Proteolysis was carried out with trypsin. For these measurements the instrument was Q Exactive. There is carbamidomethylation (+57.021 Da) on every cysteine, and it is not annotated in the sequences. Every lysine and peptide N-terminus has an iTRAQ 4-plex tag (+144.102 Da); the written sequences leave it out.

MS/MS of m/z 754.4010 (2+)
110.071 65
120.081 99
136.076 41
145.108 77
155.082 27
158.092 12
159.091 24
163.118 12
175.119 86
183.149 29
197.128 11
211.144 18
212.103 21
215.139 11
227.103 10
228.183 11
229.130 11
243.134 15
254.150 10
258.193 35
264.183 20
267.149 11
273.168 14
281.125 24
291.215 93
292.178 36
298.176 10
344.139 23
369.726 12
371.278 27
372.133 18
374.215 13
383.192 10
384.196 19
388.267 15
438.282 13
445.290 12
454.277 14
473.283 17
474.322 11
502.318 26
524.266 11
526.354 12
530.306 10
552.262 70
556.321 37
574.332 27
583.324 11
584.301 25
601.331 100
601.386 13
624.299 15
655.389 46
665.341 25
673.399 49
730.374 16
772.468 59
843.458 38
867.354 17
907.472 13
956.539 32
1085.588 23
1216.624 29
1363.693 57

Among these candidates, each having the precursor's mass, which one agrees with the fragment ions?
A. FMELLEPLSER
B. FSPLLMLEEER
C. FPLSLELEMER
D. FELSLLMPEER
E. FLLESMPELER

FMELLEPLSER (A).

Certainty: secure, 99%
Fragment matches: [(175.119, "y1"), (601.331, "y5"), (730.374, "y6"), (843.458, "y7"), (956.539, "y8"), (1085.588, "y9"), (1216.624, "y10"), (292.178, "b1"), (552.262, "b3"), (665.341, "b4"), (907.472, "b6"), (158.092, "y1-NH3"), (583.324, "y5-H2O"), (584.301, "y5-NH3"), (264.183, "a1"), (524.266, "a3"), (298.176, "internal PLS"), (120.081, "imm F"), (145.108, "cleaved tag")]